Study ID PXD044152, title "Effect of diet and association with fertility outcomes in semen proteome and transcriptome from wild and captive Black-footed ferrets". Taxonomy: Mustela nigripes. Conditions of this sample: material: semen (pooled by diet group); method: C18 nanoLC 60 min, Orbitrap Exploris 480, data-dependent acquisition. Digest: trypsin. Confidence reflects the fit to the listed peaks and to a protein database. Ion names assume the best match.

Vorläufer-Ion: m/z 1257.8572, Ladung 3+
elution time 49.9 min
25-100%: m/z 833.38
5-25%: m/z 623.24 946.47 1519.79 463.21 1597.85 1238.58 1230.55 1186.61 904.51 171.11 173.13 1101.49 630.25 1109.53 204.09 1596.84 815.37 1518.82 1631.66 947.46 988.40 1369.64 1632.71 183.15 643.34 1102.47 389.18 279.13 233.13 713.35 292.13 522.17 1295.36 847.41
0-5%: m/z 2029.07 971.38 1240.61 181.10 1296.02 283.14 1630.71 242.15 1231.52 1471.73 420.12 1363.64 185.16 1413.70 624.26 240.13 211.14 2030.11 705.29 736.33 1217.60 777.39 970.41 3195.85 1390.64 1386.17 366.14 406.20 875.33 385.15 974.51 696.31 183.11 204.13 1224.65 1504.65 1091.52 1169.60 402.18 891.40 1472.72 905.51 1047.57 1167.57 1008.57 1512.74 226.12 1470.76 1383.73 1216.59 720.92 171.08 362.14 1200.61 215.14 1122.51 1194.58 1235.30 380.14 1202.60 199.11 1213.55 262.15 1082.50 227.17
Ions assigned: 204.13 y2 +GK; 406.20 y4 +SD; 463.21 y5 +G; 623.24 y6 +C[+57.0215]; 736.33 y7 +L; 833.38 y8 +P; 946.47 y9 +I; 1109.53 y10 +Y; 1238.58 y11 +E; 1369.64 y12 +M; 1630.71 y14 +C[+57.0215]T; 227.17 b2 +IL; 713.35 b6; 988.40 b8 +C[+57.0215]D; 1101.49 b9 +I; 1230.55 b10 +E; 815.37 y8-H2O; 1091.52 y10-H2O; 696.31 b6-NH3; 970.41 b8-H2O; 971.38 b8-NH3; 362.14 TME internal; 380.14 YSE internal; 402.18 C[+57.0215]LQ internal; 420.12 C[+57.0215]GSD internal; 522.17 EMC[+57.0215]T internal; 630.25 PLC[+57.0215]GSD internal
Best candidate: ILQDNEC[+57.0215]DIEC[+57.0215]LQYSEMC[+57.0215]TMEYIPLC[+57.0215]GSDGK [99%]
Mods: carbamidomethylation on C7, carbamidomethylation on C11, carbamidomethylation on C18 and carbamidomethylation on C26; Chemical formula: C155H243N39O58S6; Monoisotopic mass: 3770.5588 Da; Precursor error: -2.4 ppm; Backbone bonds with an ion: 16 of 30; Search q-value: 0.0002; Precursor neutral mass: 3770.550 Da; Order not shown by the fragments: Q3-E6, C7-D8, C11-M17, C18-T19, S28-D29, G30-K31